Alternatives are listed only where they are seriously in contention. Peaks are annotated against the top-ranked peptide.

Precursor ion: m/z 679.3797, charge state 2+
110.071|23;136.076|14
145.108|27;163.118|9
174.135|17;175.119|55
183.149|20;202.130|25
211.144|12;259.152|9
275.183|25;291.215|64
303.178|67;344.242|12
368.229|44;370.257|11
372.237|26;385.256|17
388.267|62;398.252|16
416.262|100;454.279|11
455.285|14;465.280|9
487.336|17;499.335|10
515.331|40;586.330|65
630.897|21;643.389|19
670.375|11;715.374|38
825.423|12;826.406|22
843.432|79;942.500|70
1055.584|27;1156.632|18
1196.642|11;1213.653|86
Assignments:
| m/z | ion |
|---|---|
| 175.119 | y1 +R |
| 385.256 | y3 +PI |
| 586.330 | y6 +GGS |
| 715.374 | y7 +E |
| 843.432 | y8 +Q |
| 942.500 | y9 +V |
| 1055.584 | y10 +L |
| 1156.632 | y11 +T |
| 202.130 | b1 +(+144.10)-G |
| 303.178 | b2 +T |
| 416.262 | b3 +L |
| 515.331 | b4 +V |
| 643.389 | b5 +Q |
| 368.229 | y3-NH3 |
| 454.279 | y4-H2O |
| 825.423 | y8-H2O |
| 826.406 | y8-NH3 |
| 398.252 | b3-H2O |
| 174.135 | a1 |
| 275.183 | a2 |
| 388.267 | a3 |
| 487.336 | a4 |
| 670.375 | parent-H2O^2 |
| 183.149 | internal PI-CO |
| 211.144 | internal PI |
| 145.108 | tag ion |
Best hit: (+144.10)-GTLVQEGGSPIR - 0.99
Elemental formula: C55[13C]3H100N17[15N]O19 | Calculated mass: 1356.7483 Da | Precursor mass error: -2.6 ppm | Bonds covered: 8 of 11 | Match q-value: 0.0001 | Precursor neutral mass: 1356.745 Da

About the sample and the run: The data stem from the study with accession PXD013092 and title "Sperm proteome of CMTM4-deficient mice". Origin (species): Mus musculus. Enzymatic digestion was performed using trypsin. Mass spectrometer: Q Exactive.